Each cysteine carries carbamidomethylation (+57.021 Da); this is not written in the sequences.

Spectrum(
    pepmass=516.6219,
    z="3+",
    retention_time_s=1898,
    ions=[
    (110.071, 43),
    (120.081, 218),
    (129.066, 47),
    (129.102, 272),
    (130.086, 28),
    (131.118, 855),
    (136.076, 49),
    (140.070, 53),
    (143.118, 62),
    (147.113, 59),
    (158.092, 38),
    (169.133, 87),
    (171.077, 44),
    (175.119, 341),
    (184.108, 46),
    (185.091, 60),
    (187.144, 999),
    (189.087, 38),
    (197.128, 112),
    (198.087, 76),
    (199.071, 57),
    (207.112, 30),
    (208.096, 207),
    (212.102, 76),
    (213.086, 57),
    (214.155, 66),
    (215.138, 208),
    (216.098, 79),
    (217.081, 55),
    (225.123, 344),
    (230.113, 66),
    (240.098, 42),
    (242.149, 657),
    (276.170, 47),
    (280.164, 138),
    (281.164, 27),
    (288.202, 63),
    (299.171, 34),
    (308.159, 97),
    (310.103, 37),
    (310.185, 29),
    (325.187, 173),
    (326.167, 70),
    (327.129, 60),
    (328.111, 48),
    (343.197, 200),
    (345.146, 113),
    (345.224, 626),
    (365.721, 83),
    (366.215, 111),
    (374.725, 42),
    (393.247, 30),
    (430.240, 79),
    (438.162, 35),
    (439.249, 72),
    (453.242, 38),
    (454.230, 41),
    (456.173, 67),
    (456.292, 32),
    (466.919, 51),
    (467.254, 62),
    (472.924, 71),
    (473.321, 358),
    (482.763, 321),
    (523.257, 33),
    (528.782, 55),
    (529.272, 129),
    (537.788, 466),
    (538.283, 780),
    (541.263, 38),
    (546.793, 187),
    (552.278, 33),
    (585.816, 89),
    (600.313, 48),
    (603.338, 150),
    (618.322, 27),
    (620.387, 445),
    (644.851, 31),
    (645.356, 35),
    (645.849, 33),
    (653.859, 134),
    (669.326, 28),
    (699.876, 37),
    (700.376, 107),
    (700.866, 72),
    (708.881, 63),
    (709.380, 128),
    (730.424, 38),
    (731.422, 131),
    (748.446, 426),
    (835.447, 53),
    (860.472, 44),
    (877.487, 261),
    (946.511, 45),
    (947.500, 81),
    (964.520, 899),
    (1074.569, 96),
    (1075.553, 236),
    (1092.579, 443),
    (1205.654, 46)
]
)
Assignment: LQTLQSEQFKGLR, 0.99
Elemental formula: C68H114N20O21 | Calculated monoisotopic mass: 1546.8467 Da | Matched intensity: 71% | Bond coverage: 11 of 12
Fragment annotation: immonium F 120.081 | y1-17 158.092 | y1 175.119 | int TL-28 187.144 | int SE-28 189.087 | int TL-18 197.128 | int QS-18 198.087 | int SE-18 199.071 | int QT-18 212.102 | a2 214.155 | int TL 215.138 | int QS 216.098 | int SE 217.081 | b2-17 225.123 | int QT 230.113 | b2 242.149 | int FK 276.170 | y2 288.202 | b3-18 325.187 | b3-17 326.167 | b3 343.197 | y3 345.224 | y6-17^2 366.215 | y6^2 374.725 | y7-18^2 430.240 | y7^2 439.249 | y4-17 456.292 | y4 473.321 | y8^2 482.763 | y9-18^2 537.788 | y9-17^2 538.283 | y9^2 546.793 | y10^2 603.338 | y5 620.387 | y11-18^2 644.851 | y11-18^2 13C 645.356 | y11^2 653.859 | y12-18^2 708.881 | y12-17^2 709.380 | y6-17 731.422 | y6 748.446 | y7 877.487 | y8-18 946.511 | y8-17 947.500 | y8 964.520 | y9-18 1074.569 | y9 1092.579 | y10 1205.654

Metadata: Sample details: run type: standard. The data were collected using HCD fragmentation. Source: synthetic peptides.